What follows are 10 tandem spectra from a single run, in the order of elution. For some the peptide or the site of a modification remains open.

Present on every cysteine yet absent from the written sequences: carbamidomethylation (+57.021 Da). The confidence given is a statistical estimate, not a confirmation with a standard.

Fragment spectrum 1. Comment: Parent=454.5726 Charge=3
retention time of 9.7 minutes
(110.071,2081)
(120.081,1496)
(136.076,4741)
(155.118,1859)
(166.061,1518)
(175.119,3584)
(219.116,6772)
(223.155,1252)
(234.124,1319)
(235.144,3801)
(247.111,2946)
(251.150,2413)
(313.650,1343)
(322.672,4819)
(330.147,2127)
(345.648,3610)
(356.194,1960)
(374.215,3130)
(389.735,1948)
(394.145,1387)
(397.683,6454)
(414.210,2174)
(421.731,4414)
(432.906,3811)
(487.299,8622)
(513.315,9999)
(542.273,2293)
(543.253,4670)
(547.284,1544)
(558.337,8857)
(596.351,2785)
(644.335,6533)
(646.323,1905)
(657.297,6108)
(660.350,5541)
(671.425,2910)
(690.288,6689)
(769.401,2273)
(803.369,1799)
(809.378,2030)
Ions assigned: y1 175.119, y3 374.215, y4 487.299, y5 558.337, y6 671.425, b3 414.210, b4 543.253, b5 690.288, b5^2 345.648, b6 803.369, parent-CH4SO^3 432.906
Best candidate: REQEM(ox)IALQAR at M+1
Chance of being right: 99%
Could also be: none in contention

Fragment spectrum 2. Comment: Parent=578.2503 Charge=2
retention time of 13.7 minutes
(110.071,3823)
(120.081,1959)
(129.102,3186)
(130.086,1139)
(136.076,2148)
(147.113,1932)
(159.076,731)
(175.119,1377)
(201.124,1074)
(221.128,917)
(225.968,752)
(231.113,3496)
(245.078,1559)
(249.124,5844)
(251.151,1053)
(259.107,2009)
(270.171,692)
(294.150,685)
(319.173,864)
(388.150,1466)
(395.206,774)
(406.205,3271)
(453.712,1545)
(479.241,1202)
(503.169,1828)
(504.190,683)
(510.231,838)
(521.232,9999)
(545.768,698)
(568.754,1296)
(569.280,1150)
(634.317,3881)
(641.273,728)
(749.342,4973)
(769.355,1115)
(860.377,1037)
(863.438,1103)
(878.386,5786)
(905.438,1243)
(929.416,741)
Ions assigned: y1 175.119, y3 319.173, y4 406.205, y5 521.232, y6 634.317, y7 749.342, y8 878.386, y8-H2O 860.377, b2-H2O 259.107, b3-H2O 388.150, a2 249.124, int. ED 245.078, imm(F) 120.081
Best candidate: EFEDIDSSGR at M+1
Chance of being right: 99%
Could also be: none in contention

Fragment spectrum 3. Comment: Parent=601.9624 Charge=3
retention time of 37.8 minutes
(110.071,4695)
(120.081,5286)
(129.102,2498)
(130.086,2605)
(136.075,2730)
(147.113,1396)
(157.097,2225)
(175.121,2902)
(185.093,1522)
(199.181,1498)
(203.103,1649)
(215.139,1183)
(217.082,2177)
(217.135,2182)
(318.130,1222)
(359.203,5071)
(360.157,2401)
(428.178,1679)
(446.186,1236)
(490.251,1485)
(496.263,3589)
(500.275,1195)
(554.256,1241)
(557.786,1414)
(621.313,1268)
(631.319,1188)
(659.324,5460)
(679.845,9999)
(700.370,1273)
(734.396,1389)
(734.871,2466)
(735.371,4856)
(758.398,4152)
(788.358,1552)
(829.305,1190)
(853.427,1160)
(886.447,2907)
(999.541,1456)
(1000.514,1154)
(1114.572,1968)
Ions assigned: y1 175.121, y3 359.203, y4 496.263, y5 659.324, y6 758.398, y7 886.447, y8 999.541, y8^2 500.275, y9 1114.572, y9^2 557.786, y10^2 631.319, y11^2 679.845, b2 217.082, b3 318.130, b4 446.186, y12-H2O^2 734.871, y12-NH3^2 735.371, b4-H2O 428.178, int. PS-CO 157.097, int. PS 185.093, int. PFD 360.157, int. PFDLQV 700.370, imm(H) 110.071, imm(F) 120.081, imm(Y) 136.075
Best candidate: TN(deam)TQPFDLQVYHPSR
Chance of being right: 98%
Could also be: none in contention

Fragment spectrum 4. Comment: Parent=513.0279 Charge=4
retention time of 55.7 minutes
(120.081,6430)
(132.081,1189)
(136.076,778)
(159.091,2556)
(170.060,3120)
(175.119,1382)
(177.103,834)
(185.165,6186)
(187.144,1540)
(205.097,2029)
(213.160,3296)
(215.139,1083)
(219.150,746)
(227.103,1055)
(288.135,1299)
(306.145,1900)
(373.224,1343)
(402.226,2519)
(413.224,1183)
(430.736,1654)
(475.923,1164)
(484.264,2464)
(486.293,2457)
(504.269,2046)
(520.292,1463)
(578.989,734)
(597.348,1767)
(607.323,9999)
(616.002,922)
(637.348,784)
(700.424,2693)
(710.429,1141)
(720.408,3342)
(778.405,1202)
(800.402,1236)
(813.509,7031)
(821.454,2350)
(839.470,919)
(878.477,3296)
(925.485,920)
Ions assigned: y1 175.119, y3 413.224, y4 484.264, y5 597.348, y6 710.429, y7 839.470, y15^3 578.989, y7-H2O 821.454, imm(W) 159.091
Best candidate: WQLRPSDVEVELLAHTR
Chance of being right: 90%
Could also be: none in contention

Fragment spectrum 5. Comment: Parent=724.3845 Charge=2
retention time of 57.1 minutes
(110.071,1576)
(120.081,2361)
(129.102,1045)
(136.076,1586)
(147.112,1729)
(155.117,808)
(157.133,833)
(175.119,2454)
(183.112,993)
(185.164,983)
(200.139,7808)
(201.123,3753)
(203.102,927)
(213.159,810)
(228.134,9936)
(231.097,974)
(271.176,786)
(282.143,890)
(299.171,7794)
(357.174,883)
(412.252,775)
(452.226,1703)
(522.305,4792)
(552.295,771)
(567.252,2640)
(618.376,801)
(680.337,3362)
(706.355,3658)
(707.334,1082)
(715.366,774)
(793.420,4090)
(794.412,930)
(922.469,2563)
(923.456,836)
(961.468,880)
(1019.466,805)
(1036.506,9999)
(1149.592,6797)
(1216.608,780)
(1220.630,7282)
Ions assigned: y1 175.119, y3 452.226, y4 567.252, y5 680.337, y6 793.420, y7 922.469, y8 1036.506, y9 1149.592, y10 1220.630, b2 228.134, b3 299.171, b4 412.252, b3-NH3 282.143, a2 200.139, a3 271.176, int. INE 357.174, imm(Y) 136.076
Best candidate: NLAINELIN(deam)NYR
Chance of being right: 98%
Could also be: none in contention

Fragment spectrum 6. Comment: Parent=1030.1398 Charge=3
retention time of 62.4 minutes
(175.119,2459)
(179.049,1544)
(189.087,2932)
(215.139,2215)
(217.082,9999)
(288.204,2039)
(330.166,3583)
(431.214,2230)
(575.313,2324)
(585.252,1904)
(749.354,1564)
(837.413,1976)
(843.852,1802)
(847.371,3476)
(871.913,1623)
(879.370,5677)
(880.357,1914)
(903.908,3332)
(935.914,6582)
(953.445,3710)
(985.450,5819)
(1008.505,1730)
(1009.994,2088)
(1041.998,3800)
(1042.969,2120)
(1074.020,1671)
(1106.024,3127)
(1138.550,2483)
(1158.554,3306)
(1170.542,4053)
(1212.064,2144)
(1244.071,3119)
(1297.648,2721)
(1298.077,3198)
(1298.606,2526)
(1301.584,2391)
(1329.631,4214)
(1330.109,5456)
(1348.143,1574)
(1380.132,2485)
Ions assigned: y1 175.119, y2 288.204, y5 575.313, y7 837.413, y10 1158.554, y14^2 843.852, y15^2 879.370, y16^2 935.914, y17^2 985.450, y18^2 1041.998, y19^2 1106.024, y20^2 1170.542, y21^2 1244.071, y24^2 1380.132, b2 217.082, b3 330.166, b4 431.214, b7 749.354, y15-CH4SO^2 847.371, y16-CH4SO^2 903.908, y17-CH4SO^2 953.445, y18-CH4SO^2 1009.994, y19-CH4SO^2 1074.020, b6-NH3 585.252, a2 189.087, int. LT 215.139
Best candidate: SELTGNFEQLVIAMM(diox)M(ox)SPSHFDASELR
Chance of being right: 40%
Could also be: SELTGNFEQLVIAM(ox)MM(diox)SPSHFDASELR (confidence 30%); SELTGNFEQLVIAM(ox)M(diox)MSPSHFDASELR (confidence 20%)
These differ only in where the modification sits.

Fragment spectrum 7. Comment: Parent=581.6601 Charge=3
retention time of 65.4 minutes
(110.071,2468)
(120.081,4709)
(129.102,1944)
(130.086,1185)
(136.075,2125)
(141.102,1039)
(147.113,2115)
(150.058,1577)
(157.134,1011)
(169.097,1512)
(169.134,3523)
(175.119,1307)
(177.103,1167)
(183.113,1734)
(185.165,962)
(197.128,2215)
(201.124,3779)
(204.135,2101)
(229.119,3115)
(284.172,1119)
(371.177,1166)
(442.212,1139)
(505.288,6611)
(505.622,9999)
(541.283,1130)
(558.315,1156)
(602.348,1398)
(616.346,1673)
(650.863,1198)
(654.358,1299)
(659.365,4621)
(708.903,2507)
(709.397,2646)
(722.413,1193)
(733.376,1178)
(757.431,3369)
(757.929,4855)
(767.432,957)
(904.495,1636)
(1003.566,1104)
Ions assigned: y1 147.113, y2 284.172, y5 654.358, y7 904.495, y8 1003.566, y10^2 602.348, y11^2 659.365, y12^2 708.903, y13^2 757.431, y13^3 505.288, b2 229.119, y1-H2O 129.102, y1-NH3 130.086, y11-NH3^2 650.863, a2 201.124, imm(H) 110.071, y13^3 13C 505.622, y13^2 13C 757.929
Best candidate: LDPVNSIVHLLQEHK at M+1
Chance of being right: 99%
Could also be: none in contention

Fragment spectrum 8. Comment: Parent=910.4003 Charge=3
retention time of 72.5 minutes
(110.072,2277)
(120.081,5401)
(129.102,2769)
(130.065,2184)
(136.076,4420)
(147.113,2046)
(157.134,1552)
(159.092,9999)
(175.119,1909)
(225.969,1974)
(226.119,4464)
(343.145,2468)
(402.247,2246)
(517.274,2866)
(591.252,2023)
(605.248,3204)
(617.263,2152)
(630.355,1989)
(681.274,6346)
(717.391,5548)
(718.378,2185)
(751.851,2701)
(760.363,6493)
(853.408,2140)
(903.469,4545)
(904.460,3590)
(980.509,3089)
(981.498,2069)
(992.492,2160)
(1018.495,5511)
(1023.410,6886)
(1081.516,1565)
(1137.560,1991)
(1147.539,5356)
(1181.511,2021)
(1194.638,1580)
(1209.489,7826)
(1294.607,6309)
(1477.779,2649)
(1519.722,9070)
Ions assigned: y1 175.119, y3 402.247, y4 517.274, y5 630.355, y6 717.391, y7 903.469, y8 1018.495, y9 1147.539, y10 1294.607, y12 1519.722, y12^2 760.363, y13^2 853.408, b7 681.274, b10 1023.410, b11 1209.489, b11^2 605.248, y12-NH3^2 751.851, int. PQ 226.119, int. PMN 343.145, imm(H) 110.072, imm(F) 120.081, imm(W) 159.092
Best candidate: SNHGPGMPMNWPQFEDWSIDLNR at M+1
Chance of being right: 90%
Could also be: none in contention

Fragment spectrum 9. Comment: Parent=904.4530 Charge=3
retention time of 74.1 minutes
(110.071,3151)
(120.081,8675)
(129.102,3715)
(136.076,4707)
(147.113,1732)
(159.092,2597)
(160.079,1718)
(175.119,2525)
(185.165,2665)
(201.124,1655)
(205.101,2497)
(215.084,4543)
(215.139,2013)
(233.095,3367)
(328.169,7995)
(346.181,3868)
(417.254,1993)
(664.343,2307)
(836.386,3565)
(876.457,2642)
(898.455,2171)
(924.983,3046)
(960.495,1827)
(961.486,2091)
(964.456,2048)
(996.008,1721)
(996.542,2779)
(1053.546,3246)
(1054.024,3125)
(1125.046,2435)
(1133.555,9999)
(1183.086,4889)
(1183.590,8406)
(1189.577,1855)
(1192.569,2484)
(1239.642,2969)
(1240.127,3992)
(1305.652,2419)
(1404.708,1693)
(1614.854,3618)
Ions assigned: y1 175.119, y5 664.343, y7 836.386, y8 964.456, y10 1192.569, y11 1305.652, y12 1404.708, y14 1614.854, y15^2 876.457, y16^2 924.983, y17^2 960.495, y18^2 996.008, y19^2 1053.546, y20^2 1133.555, y21^2 1183.086, y22^2 1239.642, b2 233.095, b3 346.181, y20-NH3^2 1125.046, b2-H2O 215.084, b3-H2O 328.169, a2 205.101, parent-NH3^3 898.455, int. TL 215.139, imm(H) 110.071, imm(F) 120.081, y21^2 13C 1183.590
Best candidate: MTLVCDAAPHPLVLDLQGDLDNFR at M+1
Chance of being right: 99%
Could also be: none in contention

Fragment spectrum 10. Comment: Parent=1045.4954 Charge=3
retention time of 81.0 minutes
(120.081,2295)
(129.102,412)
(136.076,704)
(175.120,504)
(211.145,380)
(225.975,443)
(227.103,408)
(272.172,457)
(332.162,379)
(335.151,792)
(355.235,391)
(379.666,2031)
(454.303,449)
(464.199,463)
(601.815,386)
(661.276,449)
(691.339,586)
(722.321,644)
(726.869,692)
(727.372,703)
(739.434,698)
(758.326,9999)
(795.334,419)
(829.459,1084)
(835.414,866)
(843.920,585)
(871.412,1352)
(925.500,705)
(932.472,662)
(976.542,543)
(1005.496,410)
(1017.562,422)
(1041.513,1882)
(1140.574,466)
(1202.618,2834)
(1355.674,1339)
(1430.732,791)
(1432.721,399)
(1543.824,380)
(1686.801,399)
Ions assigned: y1 175.120, y2 335.151, y5 661.276, y6 758.326, y6^2 379.666, y7 871.412, y9 1041.513, y10 1140.574, b3 355.235, b4 454.303, b7 739.434, b9 925.500, b13 1355.674, b16 1686.801, int. LP 211.145, int. PYA 332.162, int. CFVG 464.199, imm(F) 120.081, imm(Y) 136.076
Best candidate: QILVGDIGETVDDPYACFVGLLPPNDCR at M+1
Chance of being right: 90%
Could also be: none in contention

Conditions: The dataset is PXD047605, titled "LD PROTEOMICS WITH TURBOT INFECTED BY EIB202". The material is from Scophthalmus maximus. The digestion used trypsin. MS instrument: Q Exactive HF | fragmentation: HCD.